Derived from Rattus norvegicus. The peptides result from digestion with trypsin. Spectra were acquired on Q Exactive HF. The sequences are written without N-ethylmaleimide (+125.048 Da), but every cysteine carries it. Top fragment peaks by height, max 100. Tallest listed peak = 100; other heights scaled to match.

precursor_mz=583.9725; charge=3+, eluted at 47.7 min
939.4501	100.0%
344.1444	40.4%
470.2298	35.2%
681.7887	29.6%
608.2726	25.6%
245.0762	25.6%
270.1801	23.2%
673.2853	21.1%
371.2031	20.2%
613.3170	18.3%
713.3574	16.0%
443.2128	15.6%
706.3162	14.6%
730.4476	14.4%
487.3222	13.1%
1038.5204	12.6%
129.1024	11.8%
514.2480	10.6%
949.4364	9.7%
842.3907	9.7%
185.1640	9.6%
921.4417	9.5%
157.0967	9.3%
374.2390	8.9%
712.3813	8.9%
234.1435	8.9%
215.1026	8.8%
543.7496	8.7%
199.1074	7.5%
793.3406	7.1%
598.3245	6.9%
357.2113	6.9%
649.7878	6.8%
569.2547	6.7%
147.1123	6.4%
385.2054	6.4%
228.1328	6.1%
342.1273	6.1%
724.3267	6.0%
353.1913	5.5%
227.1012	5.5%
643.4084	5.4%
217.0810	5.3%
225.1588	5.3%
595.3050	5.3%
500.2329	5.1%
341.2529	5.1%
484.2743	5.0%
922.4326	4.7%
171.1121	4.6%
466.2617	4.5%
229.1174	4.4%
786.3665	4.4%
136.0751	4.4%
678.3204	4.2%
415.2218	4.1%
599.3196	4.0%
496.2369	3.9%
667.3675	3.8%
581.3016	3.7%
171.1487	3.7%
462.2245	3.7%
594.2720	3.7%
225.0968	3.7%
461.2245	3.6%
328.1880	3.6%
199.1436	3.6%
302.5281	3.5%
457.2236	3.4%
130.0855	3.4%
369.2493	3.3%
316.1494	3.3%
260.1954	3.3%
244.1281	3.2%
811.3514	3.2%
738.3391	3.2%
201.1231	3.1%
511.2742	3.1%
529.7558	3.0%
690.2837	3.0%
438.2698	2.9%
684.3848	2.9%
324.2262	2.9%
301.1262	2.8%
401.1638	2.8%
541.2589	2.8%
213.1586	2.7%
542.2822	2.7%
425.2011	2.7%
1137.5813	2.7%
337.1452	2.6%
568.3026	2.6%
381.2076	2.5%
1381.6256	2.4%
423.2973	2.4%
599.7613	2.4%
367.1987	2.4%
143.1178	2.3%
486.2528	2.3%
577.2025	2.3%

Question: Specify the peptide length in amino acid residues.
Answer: It contains 16 residues.

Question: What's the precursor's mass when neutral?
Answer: (m/z − 1.00728) × 3 = 1748.896 Da.

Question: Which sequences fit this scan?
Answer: VGLVDEVVPEDQVHSK (99%)

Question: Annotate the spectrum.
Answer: 939.4501 = y8; 344.1444 = int(VDE); 470.2298 = y8++; 245.0762 = int(DE); 270.1801 = b3; 371.2031 = y3; 613.3170 = b6; 713.3574 = y6; 443.2128 = int(VDEV); 706.3162 = int(PEDQVH); 1038.5204 = y9; 129.1024 = a2; 842.3907 = y7; 185.1640 = int(LV-CO); 921.4417 = y8-H2O; 157.0967 = b2; 712.3813 = b7; 234.1435 = y2; 215.1026 = int(VD); 199.1074 = int(PE-CO); 598.3245 = y5; 569.2547 = int(PEDQV); 147.1123 = y1; 385.2054 = int(GLVD); 228.1328 = int(QV); 342.1273 = int(PED); 353.1913 = y3-H2O; 227.1012 = int(PE); 217.0810 = int(DE-CO); 595.3050 = b6-H2O; 341.2529 = a4; 484.2743 = b5; 922.4326 = y8-NH3; 171.1121 = int(GL); 466.2617 = b5-H2O; 229.1174 = int(EV); 581.3016 = y5-NH3; 171.1487 = int(VV-CO); 225.0968 = int(HS); 461.2245 = y8-H2O++; 328.1880 = int(LVD); 199.1436 = int(VV); 130.0855 = y1-NH3; 369.2493 = b4; 201.1231 = int(EV-CO); 213.1586 = int(LV); 1137.5813 = y10; 143.1178 = int(GL-CO)

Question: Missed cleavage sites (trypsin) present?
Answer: No missed cleavages.

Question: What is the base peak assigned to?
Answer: Peak m/z 939.4501 -> y8: the last 8 residues (PEDQVHSK), charge 1+.

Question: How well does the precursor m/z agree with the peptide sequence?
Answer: The deviation from the calculated m/z of 583.9721 is +0.7 ppm.

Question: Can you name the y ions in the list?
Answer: y1, y2, y3, y5, y6, y7, y8, y9 and y10.